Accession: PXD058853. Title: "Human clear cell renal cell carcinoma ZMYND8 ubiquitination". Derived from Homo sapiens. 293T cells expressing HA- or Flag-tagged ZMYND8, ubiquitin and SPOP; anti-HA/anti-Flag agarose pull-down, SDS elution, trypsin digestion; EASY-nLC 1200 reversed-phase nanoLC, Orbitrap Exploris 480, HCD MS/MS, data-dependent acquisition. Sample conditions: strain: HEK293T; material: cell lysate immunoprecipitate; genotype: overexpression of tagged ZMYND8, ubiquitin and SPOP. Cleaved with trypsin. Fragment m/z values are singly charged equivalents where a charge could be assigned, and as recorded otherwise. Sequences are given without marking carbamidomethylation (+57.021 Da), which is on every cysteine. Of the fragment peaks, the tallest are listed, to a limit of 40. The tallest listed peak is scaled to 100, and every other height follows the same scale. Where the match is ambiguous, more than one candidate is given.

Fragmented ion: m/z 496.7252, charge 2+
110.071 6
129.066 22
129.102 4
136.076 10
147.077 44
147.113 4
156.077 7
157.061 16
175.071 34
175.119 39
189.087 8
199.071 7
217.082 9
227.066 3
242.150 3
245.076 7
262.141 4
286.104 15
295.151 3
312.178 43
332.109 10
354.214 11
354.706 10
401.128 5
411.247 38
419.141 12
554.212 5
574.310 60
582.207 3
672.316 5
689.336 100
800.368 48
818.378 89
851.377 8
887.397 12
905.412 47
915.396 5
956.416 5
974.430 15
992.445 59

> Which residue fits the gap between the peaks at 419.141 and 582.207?
The gap equals 163.066 and corresponds to tyrosine (Y), which has a residue mass of 163.063.

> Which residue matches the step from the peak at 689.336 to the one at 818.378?
A residue mass of 129.043, that of glutamate (E), matches the observed gap of 129.042.

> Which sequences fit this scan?
SSEDYVHR (firm, 99%)

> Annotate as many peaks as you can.
imm(H) 110.071, imm(Y) 136.076, a2 147.077, b2-18 157.061, b2 175.071, y1 175.119, internal SE-28 189.087, internal SE-18 199.071, internal SE 217.082, internal ED-18 227.066, internal ED 245.076, b3-18 286.104, y2-17 295.151, y2 312.178, internal SED 332.109, b4-18 401.128, y3 411.247, b4 419.141, a5 554.212, y4 574.310, b5 582.207, y5-17 672.316, y5 689.336, y6-18 800.368, y6 818.378, y7-18 887.397, y7 905.412, precursor 992.445

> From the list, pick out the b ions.
b2, b4 and b5.